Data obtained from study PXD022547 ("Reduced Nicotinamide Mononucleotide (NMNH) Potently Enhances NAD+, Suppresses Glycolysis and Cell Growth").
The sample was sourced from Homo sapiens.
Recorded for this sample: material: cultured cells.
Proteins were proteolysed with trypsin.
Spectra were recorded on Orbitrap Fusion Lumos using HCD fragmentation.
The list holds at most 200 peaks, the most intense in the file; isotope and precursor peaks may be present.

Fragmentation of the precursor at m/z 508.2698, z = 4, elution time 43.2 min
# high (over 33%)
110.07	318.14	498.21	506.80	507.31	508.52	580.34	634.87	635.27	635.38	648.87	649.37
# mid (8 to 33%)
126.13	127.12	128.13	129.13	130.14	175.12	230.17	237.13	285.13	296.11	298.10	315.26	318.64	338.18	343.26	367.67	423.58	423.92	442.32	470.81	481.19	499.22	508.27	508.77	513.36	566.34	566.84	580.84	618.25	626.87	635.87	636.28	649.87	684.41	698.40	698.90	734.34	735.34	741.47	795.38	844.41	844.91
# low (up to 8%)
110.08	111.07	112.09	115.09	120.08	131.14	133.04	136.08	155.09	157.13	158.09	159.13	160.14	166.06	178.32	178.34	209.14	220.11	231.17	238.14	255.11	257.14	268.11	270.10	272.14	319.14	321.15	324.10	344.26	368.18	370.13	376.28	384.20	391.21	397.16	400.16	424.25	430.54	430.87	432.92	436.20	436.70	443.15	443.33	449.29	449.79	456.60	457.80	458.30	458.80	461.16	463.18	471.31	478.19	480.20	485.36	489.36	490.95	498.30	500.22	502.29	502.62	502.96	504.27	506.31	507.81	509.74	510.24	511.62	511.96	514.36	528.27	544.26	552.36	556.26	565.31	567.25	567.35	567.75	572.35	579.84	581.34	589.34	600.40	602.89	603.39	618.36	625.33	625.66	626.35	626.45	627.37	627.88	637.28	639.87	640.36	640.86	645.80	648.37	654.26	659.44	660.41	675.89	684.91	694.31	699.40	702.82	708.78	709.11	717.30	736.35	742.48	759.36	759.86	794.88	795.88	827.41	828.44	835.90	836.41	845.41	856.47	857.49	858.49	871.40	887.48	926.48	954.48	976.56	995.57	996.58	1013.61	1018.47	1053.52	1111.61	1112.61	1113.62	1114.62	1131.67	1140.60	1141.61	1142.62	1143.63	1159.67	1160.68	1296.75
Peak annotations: 175.12 y1 +R | 338.18 y2 +Y | 498.21 y3 +C(cam) | 635.27 y4 +H | 318.14 y4++ | 734.34 y5 +V | 367.67 y5++ | 871.40 y6 +H | 436.20 y6++ | 1018.47 y7 +F | 567.25 y8++ +D | 430.54 y9+++ +R | 702.82 y10++ +D | 759.36 y11++ +L | 794.88 y12++ +A | 844.41 y13++ +V | 343.26 b1 +(tmt)-I | 442.32 b2 +V | 513.36 b3 +A | 626.45 b4 +L | 741.47 b5 +D | 449.29 b6++ +R | 1159.67 b8 +DF | 580.34 b8++ | 648.87 b9++ +H | 432.92 b9+++ | 698.40 b10++ +V | 511.62 b11+++ +H | 158.09 y1-NH3 | 321.15 y2-NH3 | 480.20 y3-H2O | 481.19 y3-NH3 | 618.25 y4-NH3 | 694.31 y10-NH3++ | 835.90 y13-NH3++ | 995.57 b7-NH3 | 639.87 b9-H2O++ | 315.26 a1 | 485.36 a3 | 1131.67 a8 | 508.27 precursor++++ | 209.14 int HV-CO | 237.13 int HV | 257.14 int FH-CO | 270.10 int HC(cam)-CO | 272.14 int DR | 285.13 int FH | 296.11 int C(cam)Y-CO | 298.10 int HC(cam) | 324.10 int C(cam)Y | 384.20 int FHV | 397.16 int VHC(cam) | 400.16 int DFH | 461.16 int HC(cam)Y | 556.26 int RDFH | 110.07 imm H | 112.09 imm R-NH3 | 120.08 imm F | 133.04 imm C(cam) | 136.08 imm Y | 230.17 whole tag | 126.13 tag reporter | 127.12 tag reporter | 128.13 tag reporter | 129.13 tag reporter | 130.14 tag reporter | 131.14 tag reporter | 111.07 imm H M+1 | 231.17 whole tag M+1 | 238.14 int HV M+1 | 318.64 y4++ M+1 | 319.14 y4++ M+2 | 344.26 b1 M+1 | 368.18 y5++ M+1 | 430.87 y9+++ M+1 | 436.70 y6++ M+1 | 443.33 b2 M+1 | 449.79 b6++ M+1 | 499.22 y3 M+1 | 500.22 y3 M+2 | 508.52 precursor++++ M+1 | 508.77 precursor++++ M+2 | 511.96 b11+++ M+1 | 514.36 b3 M+1 | 567.75 y8++ M+1 | 580.84 b8++ M+1 | 581.34 b8++ M+2 | 636.28 y4 M+1 | 637.28 y4 M+2 | 640.36 b9-H2O++ M+1 | 649.37 b9++ M+1 | 649.87 b9++ M+2 | 698.90 b10++ M+1 | 699.40 b10++ M+2 | 735.34 y5 M+1 | 736.35 y5 M+2 | 742.48 b5 M+1 | 759.86 y11++ M+1 | 795.38 y12++ M+1 | 795.88 y12++ M+2 | 844.91 y13++ M+1 | 845.41 y13++ M+2 | 1160.68 b8 M+1
Proposed peptide: (tmt)-IVALDRDFHVHC(cam)YR (0.99)
Modifications: a TMT 6/10/11-plex tag on the N-terminus and carbamidomethylation on C12
Monoisotopic mass: 2029.0519 Da
Precursor mass error: -0.9 ppm
Bonds covered: 13 of 13
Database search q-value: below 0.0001
Protein's organism: Homo sapiens
Neutral mass: 2029.050 Da
Order not shown by the fragments: none